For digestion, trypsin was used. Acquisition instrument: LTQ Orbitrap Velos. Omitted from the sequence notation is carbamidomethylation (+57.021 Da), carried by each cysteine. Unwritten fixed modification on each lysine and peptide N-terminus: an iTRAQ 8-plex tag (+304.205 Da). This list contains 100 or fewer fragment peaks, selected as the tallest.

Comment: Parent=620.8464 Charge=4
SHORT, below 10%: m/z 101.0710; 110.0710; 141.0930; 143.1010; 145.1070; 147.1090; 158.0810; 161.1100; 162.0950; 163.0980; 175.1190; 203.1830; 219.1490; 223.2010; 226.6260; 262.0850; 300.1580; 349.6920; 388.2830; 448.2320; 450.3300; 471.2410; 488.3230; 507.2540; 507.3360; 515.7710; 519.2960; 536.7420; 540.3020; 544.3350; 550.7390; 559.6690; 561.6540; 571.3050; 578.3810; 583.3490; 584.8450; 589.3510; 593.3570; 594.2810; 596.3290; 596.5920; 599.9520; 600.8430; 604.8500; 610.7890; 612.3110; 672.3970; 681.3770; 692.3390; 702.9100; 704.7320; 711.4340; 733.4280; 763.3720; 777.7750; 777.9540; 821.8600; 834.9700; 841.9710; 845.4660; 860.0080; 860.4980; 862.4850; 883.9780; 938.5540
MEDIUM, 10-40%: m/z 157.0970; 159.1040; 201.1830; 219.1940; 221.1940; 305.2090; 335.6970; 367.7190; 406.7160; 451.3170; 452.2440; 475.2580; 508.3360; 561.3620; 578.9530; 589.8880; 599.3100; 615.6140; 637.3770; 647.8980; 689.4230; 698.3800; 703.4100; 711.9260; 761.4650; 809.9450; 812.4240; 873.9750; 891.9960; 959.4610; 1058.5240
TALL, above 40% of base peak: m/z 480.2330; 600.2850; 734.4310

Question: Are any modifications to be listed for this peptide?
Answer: Yes. Modification list: oxidation on M1 and oxidation on M5.

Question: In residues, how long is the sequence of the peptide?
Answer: A total of 13 residues.

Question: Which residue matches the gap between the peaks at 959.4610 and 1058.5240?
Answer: With a residue mass of 99.0684, valine (V) matches the gap of 99.0630.

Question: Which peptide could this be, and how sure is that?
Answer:
1. M(ox)FVNM(ox)VQKQPEGK [0.99]

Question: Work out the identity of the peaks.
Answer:
734.43  y4
367.72  y4(2+)
711.93  y7(2+)
452.24  b1
599.31  b2
508.34  y2
647.90  y6(2+)
698.38  b3
812.42  b4
703.41  y7-17(2+)
873.98  b9(2+)
305.21  whole tag
959.46  b5
892.00  y10(2+)
561.36  internal QK
809.95  b8(2+)
761.47  y8(2+)
451.32  y1
689.42  internal QKQ
1058.52  b6
637.38  y3
845.47  y5-17
101.07  imm Q
604.85  p-64(4+)
862.49  y5
834.97  y9(2+)
702.91  y7-18(2+)
262.09  internal NM(ox)

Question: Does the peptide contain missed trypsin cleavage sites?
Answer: Yes, 1: after K8.

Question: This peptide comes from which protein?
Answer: Eukaryotic translation initiation factor 3 subunit D (PTTT1_LOCUS9640, A0A8J9S1W0), residues 339 to 351.

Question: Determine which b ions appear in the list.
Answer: b1, b2, b3, b4, b5, b6, b8 and b9.